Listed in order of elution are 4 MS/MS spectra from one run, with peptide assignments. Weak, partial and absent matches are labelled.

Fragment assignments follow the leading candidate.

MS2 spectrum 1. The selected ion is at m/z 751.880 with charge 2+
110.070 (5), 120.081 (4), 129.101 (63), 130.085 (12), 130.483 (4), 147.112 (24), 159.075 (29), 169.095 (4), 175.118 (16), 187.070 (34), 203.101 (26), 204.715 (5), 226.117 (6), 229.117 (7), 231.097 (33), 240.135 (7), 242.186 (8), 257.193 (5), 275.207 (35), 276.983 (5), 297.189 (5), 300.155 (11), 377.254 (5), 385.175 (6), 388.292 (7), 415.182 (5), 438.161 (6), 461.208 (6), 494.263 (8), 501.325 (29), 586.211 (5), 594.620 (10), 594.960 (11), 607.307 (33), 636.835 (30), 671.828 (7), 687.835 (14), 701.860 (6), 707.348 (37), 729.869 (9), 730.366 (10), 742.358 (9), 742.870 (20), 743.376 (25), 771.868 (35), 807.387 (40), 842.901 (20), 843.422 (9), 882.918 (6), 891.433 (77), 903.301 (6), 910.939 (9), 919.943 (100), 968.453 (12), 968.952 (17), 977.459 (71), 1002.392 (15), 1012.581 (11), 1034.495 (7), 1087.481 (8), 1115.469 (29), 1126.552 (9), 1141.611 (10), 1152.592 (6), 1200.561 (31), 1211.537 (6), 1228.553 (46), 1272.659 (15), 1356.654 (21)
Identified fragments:
ion	m/z
y(1)	147.11
y(2)	275.21
y(3)	388.29
y(8)	1012.58
y(9)	1141.61
y(10)	1272.66
y(10)^2	636.84
b(2)	231.10
b(7)	903.30
b(8)	1002.39
b(9)	1115.47
b(10)	1228.55
b(11)	1356.65
y(1)-18	129.10
y(1)-17	130.09
b(10)-17	1211.54
a(2)	203.10
a(10)	1200.56
precursor-18^2	742.87
precursor-17^2	743.38
Imm-F	120.08
Putative peptide: TEMENEFVLIKK with a sodium ion in place of a proton (+21.982 Da) (unlocalised) [good]
Taxon: Homo sapiens; Precursor neutral mass: 1501.745 Da

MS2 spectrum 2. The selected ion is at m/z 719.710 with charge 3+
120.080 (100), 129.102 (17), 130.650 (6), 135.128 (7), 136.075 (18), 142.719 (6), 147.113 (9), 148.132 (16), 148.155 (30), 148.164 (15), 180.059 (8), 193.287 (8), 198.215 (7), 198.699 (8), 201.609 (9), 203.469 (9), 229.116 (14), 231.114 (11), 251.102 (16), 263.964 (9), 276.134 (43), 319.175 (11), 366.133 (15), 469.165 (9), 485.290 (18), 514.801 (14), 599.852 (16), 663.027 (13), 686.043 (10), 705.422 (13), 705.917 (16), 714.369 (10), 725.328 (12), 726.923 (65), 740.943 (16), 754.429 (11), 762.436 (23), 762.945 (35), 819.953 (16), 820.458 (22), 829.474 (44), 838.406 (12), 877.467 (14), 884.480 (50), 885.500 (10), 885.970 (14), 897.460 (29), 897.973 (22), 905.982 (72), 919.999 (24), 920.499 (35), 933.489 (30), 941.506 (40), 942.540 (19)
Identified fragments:
ion	m/z
y(4)	485.29
y(9)^2	514.80
y(11)^2	599.85
y(13)^2	726.92
y(14)^2	762.44
y(15)^2	819.95
y(16)^2	877.47
y(17)^2	905.98
y(18)^2	941.51
b(3)	276.13
y(17)-17^2	897.46
Imm-F	120.08
y(15)^2 isotope	820.46
Putative peptide: AGFAGDDAPR[Deamidated]AVFPSIVGRPR [tentative]
Precursor neutral mass: 2156.108 Da

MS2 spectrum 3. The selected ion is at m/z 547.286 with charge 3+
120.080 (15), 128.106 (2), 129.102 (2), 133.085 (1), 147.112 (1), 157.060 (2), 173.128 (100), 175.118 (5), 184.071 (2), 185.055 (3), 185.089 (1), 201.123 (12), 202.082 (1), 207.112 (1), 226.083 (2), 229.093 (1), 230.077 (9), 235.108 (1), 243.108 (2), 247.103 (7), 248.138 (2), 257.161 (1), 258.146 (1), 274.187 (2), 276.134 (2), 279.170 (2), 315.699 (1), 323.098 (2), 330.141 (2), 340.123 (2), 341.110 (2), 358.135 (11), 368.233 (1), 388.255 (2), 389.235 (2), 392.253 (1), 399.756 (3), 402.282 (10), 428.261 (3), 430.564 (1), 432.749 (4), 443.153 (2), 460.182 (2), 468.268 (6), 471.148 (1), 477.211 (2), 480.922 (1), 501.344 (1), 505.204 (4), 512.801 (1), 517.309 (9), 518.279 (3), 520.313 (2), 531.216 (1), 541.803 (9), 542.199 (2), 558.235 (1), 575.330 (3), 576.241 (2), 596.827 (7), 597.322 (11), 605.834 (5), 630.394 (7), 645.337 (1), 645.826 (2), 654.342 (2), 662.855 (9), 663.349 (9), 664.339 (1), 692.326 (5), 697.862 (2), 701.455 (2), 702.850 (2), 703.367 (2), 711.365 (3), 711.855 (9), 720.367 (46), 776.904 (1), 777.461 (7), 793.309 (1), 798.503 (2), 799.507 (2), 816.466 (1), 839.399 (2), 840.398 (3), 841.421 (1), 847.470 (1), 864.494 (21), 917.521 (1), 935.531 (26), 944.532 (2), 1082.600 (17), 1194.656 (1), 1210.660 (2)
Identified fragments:
ion	m/z
y(1)	175.12
y(2)	274.19
y(3)	402.28
y(4)	517.31
y(5)	630.39
y(5)^2	315.70
y(6)	777.46
y(6)^2	389.24
y(7)	864.49
y(7)^2	432.75
y(8)	935.53
y(8)^2	468.27
y(9)	1082.60
y(9)^2	541.80
y(10)	1210.66
y(10)^2	605.83
y(11)^2	662.86
y(12)^2	720.37
y(13)^2	776.90
y(13)^3	518.28
b(2)	201.12
y(2)-17	257.16
y(7)-17	847.47
y(8)-18	917.52
y(10)-18^2	596.83
y(10)-17^2	597.32
y(11)-17^2	654.34
y(12)-18^2	711.37
y(12)-17^2	711.86
a(2)	173.13
int. N[Deamidated]N-28	202.08
int. SF-28	207.11
int. N[Deamidated]N	230.08
int. SF	235.11
int. NQ	243.11
int. QF-28	248.14
int. QF	276.13
int. N[Deamidated]NQ	358.14
int. N[Deamidated]NQF	505.20
Imm-F	120.08
Putative peptide: SLN[Deamidated]NQFASFIDKVR [tentative]; SLNN[Deamidated]QFASFIDKVR [tentative]
Positional isomers that this scan does not fully resolve.
Taxon: Homo sapiens; Precursor neutral mass: 1638.836 Da

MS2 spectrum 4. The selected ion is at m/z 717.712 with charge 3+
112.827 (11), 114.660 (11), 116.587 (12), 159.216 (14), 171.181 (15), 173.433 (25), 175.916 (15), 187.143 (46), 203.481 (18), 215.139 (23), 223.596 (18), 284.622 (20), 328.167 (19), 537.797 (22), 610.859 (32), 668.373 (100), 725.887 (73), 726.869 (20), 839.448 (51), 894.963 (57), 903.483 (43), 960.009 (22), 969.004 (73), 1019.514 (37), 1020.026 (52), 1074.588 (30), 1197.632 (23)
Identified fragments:
ion	m/z
y(10)^2	610.86
y(11)^2	668.37
y(12)^2	725.89
y(14)^2	839.45
y(15)^2	903.48
y(16)^2	969.00
y(17)^2	1019.51
b(2)	215.14
y(15)-17^2	894.96
b(3)-18	328.17
a(2)	187.14
Putative peptide: ITMQNLN[Deamidated]DRLASYLDKVR [tentative]; LTMQNLN[Deamidated]DRLASYLDKVR [tentative]
The I/L forms fit the peaks equally well.
Precursor neutral mass: 2150.114 Da

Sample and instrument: The sample comes from Homo sapiens. The sample: strain: HaCaT; material: keratinocyte cell lysate; medium: DMEM with 10% fetal bovine serum. Digestion protease: trypsin. Tandem mass spectra were obtained on Orbitrap Fusion by means of HCD fragmentation.